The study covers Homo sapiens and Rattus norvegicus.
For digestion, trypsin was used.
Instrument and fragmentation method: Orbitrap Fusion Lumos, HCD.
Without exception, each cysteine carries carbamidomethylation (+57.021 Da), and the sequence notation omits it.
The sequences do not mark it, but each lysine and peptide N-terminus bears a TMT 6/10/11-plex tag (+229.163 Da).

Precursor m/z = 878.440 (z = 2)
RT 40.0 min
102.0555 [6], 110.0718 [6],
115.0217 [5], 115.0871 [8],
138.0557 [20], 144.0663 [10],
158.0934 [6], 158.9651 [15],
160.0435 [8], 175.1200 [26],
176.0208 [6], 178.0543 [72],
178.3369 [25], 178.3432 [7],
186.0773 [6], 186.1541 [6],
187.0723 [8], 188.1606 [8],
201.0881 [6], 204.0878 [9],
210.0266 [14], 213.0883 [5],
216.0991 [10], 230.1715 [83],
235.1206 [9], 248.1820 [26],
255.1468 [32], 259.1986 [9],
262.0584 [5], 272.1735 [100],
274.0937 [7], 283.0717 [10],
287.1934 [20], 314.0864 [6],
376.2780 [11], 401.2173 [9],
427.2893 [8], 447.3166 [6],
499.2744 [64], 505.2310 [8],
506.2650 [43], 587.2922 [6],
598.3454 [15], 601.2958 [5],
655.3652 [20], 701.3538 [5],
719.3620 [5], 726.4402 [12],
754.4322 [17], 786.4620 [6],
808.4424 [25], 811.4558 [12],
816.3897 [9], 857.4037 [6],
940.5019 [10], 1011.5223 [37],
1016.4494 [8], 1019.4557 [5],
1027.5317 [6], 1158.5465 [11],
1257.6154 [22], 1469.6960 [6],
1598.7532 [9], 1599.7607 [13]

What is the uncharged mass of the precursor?
1754.865 Da, where the mass equals 2 times (m/z − 1.00728).

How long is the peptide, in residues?
15 residues in total.

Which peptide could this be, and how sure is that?
GPDVGVGESQAEEPR, 0.99

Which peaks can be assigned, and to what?
102.0555 Imm-E, 158.0934 y1-17, 175.1200 y1, 230.1715 tag ion, 255.1468 y2-17, 259.1986 a1, 272.1735 y2, 287.1934 b1, 401.2173 y3, 499.2744 b3, 598.3454 b4, 601.2958 y5, 655.3652 b5, 726.4402 a6, 754.4322 b6, 811.4558 b7, 816.3897 y7, 940.5019 b8, 1027.5317 b9, 1158.5465 y11, 1257.6154 y12, 1469.6960 y14

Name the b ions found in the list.
b1, b3, b4, b5, b6, b7, b8 and b9.

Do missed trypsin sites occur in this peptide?
There are none.